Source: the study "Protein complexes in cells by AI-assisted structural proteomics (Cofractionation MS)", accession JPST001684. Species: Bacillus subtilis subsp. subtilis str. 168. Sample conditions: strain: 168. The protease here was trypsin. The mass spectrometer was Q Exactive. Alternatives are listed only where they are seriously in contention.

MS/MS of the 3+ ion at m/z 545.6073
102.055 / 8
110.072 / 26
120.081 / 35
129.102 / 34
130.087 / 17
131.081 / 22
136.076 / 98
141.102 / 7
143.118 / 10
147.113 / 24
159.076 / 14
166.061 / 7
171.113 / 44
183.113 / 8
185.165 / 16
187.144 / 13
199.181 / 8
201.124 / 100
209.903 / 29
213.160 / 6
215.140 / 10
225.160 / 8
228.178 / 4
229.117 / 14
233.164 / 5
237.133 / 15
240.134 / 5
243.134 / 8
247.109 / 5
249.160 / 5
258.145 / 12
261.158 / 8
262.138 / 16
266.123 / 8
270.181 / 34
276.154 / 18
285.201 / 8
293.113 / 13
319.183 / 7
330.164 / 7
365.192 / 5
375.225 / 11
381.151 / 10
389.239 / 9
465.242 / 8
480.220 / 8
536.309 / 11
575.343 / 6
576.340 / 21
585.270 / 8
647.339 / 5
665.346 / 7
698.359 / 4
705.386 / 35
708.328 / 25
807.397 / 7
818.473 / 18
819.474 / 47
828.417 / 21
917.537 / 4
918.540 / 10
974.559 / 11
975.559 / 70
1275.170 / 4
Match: DLVHQDVYEFLEK
Estimated probability: 99%
Mods: none
Precursor error: +0.8 ppm
Backbone bonds with an ion: 9 of 12
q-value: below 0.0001
From protein: Carboxylesterase (est, O32232)
Position in protein: 231-243
Measured neutral mass: 1633.800 Da
Fragment assignments:
ion	m/z
imm E	102.055
imm H	110.072
imm F	120.081
y1-H2O	129.102
y1-NH3	130.087
imm Y	136.076
y1	147.113
a2	201.124
b2	229.117
y2-H2O	258.145
y2	276.154
internal VHQ	365.192
internal HQD	381.151
y3	389.239
b4	465.242
internal VHQD	480.220
y4	536.309
y5-H2O	647.339
y5	665.346
b6	708.328
b7	807.397
y6	828.417